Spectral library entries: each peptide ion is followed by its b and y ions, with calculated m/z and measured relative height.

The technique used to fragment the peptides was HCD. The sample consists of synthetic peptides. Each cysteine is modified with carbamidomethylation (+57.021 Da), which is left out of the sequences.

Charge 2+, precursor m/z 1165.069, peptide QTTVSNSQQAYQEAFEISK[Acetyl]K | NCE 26
230.114	22	b2+
317.218	19	y2+
331.161	8	b3+
404.250	100	y3+
430.230	16	b4+
517.334	40	y4+
646.377	46	y5+
793.445	27	y6+
864.483	54	y7+
993.525	40	y8+
1121.584	51	y9+
1284.647	74	y10+
1355.684	68	y11+
1483.743	36	y12+
1611.801	7	y13+
1698.833	21	y14+
1812.876	17	y15+
1899.908	18	y16+

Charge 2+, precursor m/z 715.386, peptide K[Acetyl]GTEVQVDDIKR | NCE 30
175.119	24	y1+
228.134	44	b2+
303.214	12	y2+
329.182	38	b3+
416.298	24	y3+
458.225	28	b4+
486.777	6	y8++
531.325	26	y4+
551.299	4	y9++
557.293	16	b5+
601.822	13	y10++
630.333	12	y11++
646.352	42	y5+
685.352	10	b6+
745.420	57	y6+
784.420	6	b7+
873.479	100	y7+
899.447	4	b8+
972.547	75	y8+
1014.474	5	b9+
1101.590	39	y9+
1127.558	3	b10+
1202.638	33	y10+
1259.659	33	y11+

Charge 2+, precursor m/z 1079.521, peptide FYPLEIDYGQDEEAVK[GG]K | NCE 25
311.139	4	b2+
389.251	8	y2+
408.192	3	b3+
488.319	2	y3+
521.276	1	b4+
559.356	2	y4+
650.318	5	b5+
688.399	2	y5+
763.403	5	b6+
817.441	2	y6+
819.386	2	y13++
875.928	1	y14++
878.429	2	b7+
924.455	100	y15++
932.468	4	y7+
1005.986	5	y16++
1006.468	3	b16++
1041.493	3	b8+
1060.527	2	y8+
1117.548	14	y9+
1280.612	11	y10+
1395.639	13	y11+
1508.723	8	y12+
1637.765	3	y13+
1847.902	2	y15+

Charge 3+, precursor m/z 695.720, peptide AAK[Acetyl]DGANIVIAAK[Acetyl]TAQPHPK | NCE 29
143.081	28	b2+
147.113	9	y1+
244.166	59	y2+
313.187	84	b3+
381.224	11	y3+
389.714	3	y7++
392.203	19	b8++
428.214	16	b4+
441.738	34	b9++
474.767	11	y8++
478.277	72	y4+
485.235	2	b5+
498.280	16	b10++
510.285	14	y9++
533.798	8	b11++
545.804	17	y10++
556.273	7	b6+
602.346	17	y11++
606.336	16	y5+
651.880	11	y12++
670.315	37	b7+
677.373	48	y6+
708.422	3	y13++
778.421	84	y7+
783.400	52	b8+
800.962	6	y15++
829.473	32	y16++
882.468	31	b9+
886.986	53	y17++
921.497	6	b18++
948.526	58	y8+
972.039	11	y18++
995.552	16	b10+
1019.563	75	y9+
1066.589	6	b11+
1090.600	100	y10+
1137.626	7	b12+
1203.684	66	y11+
1302.753	26	y12+

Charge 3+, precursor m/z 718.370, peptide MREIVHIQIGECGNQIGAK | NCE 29
147.113	8	y1+
218.150	2	y2+
275.171	16	y3+
383.705	55	b6++
388.255	9	y4+
440.247	31	b7++
504.276	100	b8++
530.276	3	b4+
560.818	23	b9++
573.782	3	y11++
589.329	11	b10++
629.344	23	b5+
630.357	7	y6+
637.812	3	y12++
653.850	15	b11++
687.378	9	y7+
733.866	3	b12++
762.883	4	y14++
766.403	37	b6+
819.398	9	b14++
847.409	16	y8+
879.487	20	b7+
883.427	20	b15++
939.969	4	b16++
968.480	3	b17++
976.452	8	y9+
1007.545	7	b8+
1033.473	54	y10+
1146.557	30	y11+
1274.616	14	y12+

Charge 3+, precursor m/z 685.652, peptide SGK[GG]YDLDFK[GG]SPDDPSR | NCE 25
145.061	1	b2+
175.119	1	y1+
343.659	24	y6++
359.204	34	y3+
387.199	25	b3+
474.231	10	y4+
508.244	14	y8++
550.262	10	b4+
581.778	20	y9++
589.258	6	y5+
639.291	8	y10++
641.807	26	b9++
665.289	8	b5+
685.323	34	b10++
686.310	100	y6+
695.833	7	y11++
753.347	7	y12++
773.342	76	y7+
778.373	13	b6+
791.363	2	b12++
834.879	20	y13++
848.876	7	b13++
893.400	15	b7+
897.402	2	b14++
955.948	2	y14++
984.458	2	y15++
1015.480	7	y8+
1040.468	15	b8+
1162.549	2	y9+
1282.606	5	b9+
1369.638	5	b10+

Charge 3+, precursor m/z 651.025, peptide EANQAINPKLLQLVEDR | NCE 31
175.119	6	y1+
201.087	2	b2+
290.146	4	y2+
315.130	2	b3+
316.174	1	y5++
419.188	7	y3+
443.188	2	b4+
514.226	7	b5+
518.257	14	y4+
605.861	2	y10++
627.310	6	b6+
631.341	17	y5+
662.883	100	y11++
719.425	12	y12++
754.943	2	y13++
759.400	21	y6+
872.484	13	y7+
985.568	8	y8+
1079.584	1	b10+
1324.758	5	y11+

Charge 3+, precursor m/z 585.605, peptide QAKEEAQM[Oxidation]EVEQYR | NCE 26
175.119	8	y1+
200.103	6	b2+
338.182	13	y2+
347.680	6	y5++
393.193	10	b7++
412.201	3	y6++
466.241	25	y3+
466.711	14	b8++
485.719	20	y7++
531.232	20	b9++
549.748	6	y8++
580.766	5	b10++
586.283	24	b5+
595.283	100	y4+
645.288	3	b11++
657.320	12	b6+
694.352	66	y5+
778.357	9	y12++
785.379	9	b7+
813.875	7	y13++
823.394	63	y6+
932.414	1	b8+
970.430	27	y7+
1061.457	2	b9+

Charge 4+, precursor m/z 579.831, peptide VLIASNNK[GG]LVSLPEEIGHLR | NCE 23
213.160	43	b2+
298.187	1	y5++
326.244	7	b3+
397.281	4	b4+
425.262	1	y3+
475.756	29	y8++
477.772	6	b8++
482.283	4	y4+
532.298	5	y9++
534.314	4	b9++
535.642	2	y13+++
573.656	4	y14+++
575.814	28	y10++
583.848	3	b10++
595.367	1	y5+
611.671	2	y15+++
625.349	30	y11++
640.681	18	y16+++
664.360	39	y17+++
681.891	14	y12++
702.055	100	y18+++
724.410	3	y6+
739.750	16	y19+++
853.453	2	y7+
950.505	20	y8+
954.537	6	b8+
960.518	3	y16++
996.037	3	y17++
1067.621	3	b9+
1150.621	3	y10+

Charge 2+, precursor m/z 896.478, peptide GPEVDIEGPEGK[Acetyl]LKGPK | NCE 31
147.113	3	y1+
155.081	19	b2+
244.166	5	y2+
284.124	71	b3+
301.187	43	y3+
383.193	22	b4+
429.282	23	y4+
498.219	41	b5+
526.809	15	y10++
542.366	15	y5+
591.330	5	y11++
611.304	19	b6+
647.872	16	y12++
705.385	14	y13++
754.920	27	y14++
769.493	26	y7+
867.967	5	y16++
995.588	58	y9+
1181.652	100	y11+
1294.737	29	y12+
1409.763	58	y13+
1508.832	13	y14+